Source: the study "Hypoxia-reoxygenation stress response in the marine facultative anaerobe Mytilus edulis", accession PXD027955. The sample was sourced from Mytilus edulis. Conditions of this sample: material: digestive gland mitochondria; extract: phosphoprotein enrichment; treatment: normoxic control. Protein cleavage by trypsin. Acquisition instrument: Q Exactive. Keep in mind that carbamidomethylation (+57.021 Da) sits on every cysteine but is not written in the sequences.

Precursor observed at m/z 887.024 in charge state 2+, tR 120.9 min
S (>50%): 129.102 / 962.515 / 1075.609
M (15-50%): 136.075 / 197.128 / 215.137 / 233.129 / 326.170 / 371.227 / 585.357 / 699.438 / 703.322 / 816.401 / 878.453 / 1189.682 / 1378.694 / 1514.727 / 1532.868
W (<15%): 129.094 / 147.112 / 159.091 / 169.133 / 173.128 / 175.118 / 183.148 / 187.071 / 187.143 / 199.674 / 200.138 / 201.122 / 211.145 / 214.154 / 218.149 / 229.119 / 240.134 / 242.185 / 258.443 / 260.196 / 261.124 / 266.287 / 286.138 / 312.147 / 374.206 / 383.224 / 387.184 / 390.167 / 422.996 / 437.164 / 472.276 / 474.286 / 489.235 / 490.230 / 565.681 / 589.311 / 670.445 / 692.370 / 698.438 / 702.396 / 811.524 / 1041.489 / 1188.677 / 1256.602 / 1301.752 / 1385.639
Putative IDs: {"IKETLILPYLDVDLK": "99%"}
Modifications: none; Chemical formula: C84H141N17O24; Backbone bonds with an ion: 11 of 14; Protein: Isocitrate dehydrogenase [NADP] (MEDL_67662, A0A8S3VHW6); Protein's organism: Mytilus edulis
Explained peaks: 129.102: y1-H2O, 136.075: imm(Y), 147.112: y1, 242.185: b2, 260.196: y2, 371.227: b3, 374.206: int. LPY, 472.276: b4, 474.286: y4, 489.235: int. PYLD, 585.357: b5, 589.311: y5, 670.445: a6, 698.438: b6, 702.396: y6, 703.322: int. PYLDVD, 811.524: b7, 962.515: y8, 1075.609: y9, 1188.677: y10, 1301.752: y11